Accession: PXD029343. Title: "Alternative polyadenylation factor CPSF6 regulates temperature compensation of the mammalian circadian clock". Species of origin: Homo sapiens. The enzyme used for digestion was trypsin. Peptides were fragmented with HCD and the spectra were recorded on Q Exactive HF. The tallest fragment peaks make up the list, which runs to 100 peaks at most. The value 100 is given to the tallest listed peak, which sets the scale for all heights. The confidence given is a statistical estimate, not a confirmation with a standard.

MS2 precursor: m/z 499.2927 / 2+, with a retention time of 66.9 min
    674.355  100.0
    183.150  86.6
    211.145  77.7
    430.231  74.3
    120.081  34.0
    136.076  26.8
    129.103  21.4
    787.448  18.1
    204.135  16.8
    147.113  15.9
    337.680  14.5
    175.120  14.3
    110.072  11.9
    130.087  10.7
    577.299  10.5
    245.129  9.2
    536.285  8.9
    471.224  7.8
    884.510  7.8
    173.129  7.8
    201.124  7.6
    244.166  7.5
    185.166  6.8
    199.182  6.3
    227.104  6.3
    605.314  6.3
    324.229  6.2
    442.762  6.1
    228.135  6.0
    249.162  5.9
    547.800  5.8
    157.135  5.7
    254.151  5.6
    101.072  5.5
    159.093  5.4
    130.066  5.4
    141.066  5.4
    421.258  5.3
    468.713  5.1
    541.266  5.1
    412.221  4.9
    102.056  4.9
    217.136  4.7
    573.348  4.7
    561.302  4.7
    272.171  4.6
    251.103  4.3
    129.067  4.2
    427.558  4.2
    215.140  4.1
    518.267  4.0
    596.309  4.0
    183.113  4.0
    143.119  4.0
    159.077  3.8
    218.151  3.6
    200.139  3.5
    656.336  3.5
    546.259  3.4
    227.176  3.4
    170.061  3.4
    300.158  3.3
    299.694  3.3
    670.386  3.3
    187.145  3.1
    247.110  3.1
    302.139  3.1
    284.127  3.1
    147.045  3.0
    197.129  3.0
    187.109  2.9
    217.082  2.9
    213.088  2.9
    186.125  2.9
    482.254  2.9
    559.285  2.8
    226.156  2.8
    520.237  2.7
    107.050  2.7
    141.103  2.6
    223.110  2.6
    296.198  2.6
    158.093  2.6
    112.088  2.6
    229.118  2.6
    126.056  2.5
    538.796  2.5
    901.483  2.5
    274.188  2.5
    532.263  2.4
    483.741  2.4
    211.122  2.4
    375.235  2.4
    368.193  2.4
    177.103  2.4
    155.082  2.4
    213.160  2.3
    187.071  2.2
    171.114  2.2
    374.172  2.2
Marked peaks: y1 +K at 147.11, y2 +G at 204.14, y4 +PE at 430.23, y5 +F at 577.30, y6 +P at 674.36, y6++ at 337.68, b2 +LP at 211.15, b3 +I at 324.23, y1-H2O at 129.10, y1-NH3 at 130.09, y2-H2O at 186.13, y2-NH3 at 187.11, y4-H2O at 412.22, y5-H2O at 559.29, y6-H2O at 656.34, a2 at 183.15, internal EG-CO at 159.08, internal EG at 187.07, internal PF-CO at 217.14, internal PE at 227.10, internal PF at 245.13, internal PEG at 284.13, internal FPE at 374.17, internal PFPE at 471.22, E immonium at 102.06, F immonium at 120.08
Top hit: LPIPFPEGK, 99%
Calculated monoisotopic mass: 996.5644 Da
Precursor error: +6.4 ppm
Explained intensity: 60%
Bonds covered: 6 of 8
Source protein: Serine/threonine-protein kinase VRK2 (VRK2, Q86Y07)
Protein positions: 11-19
Measured neutral mass: 996.571 Da
Order not shown by the fragments: L1-P2, P6-E7